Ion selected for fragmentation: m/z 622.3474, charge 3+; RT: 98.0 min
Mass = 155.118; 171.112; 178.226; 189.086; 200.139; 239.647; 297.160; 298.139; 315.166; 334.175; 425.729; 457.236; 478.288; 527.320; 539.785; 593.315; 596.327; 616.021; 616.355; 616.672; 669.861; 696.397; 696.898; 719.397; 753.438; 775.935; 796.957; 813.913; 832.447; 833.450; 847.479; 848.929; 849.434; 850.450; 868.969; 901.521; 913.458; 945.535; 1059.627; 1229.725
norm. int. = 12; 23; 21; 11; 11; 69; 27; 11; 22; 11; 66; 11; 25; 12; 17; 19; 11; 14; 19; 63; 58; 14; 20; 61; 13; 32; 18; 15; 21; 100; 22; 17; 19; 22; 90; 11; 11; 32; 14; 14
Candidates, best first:
* KADIVFLLDGSIN[Deamidated]FRR (prob. 0.99)
PTMs: deamidation on N13
Error: -0.2 ppm
Species: Homo sapiens
Observed mass: 1864.020 Da
Residues whose order the peaks leave open: L8-D9, G10-I12, F14-R16
Peak labels:
200.139	b2
239.647	y3^2
297.160	y4^2
298.139	b3-NH3
315.166	b3
425.729	y7^2
478.288	y3
527.320	b5
539.785	y9^2
593.315	y4
596.327	y10^2
616.672	prec-NH3^3
669.861	y11^2
719.397	y12^2
775.935	y13^2
832.447	y7-H2O
833.450	y14^2
850.450	y7
868.969	y15^2

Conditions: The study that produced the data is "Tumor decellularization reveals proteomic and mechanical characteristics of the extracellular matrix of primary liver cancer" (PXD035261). The sample under study is from Homo sapiens. Protease for the digest: trypsin. Spectra from Orbitrap Fusion Lumos, fragmentation method HCD.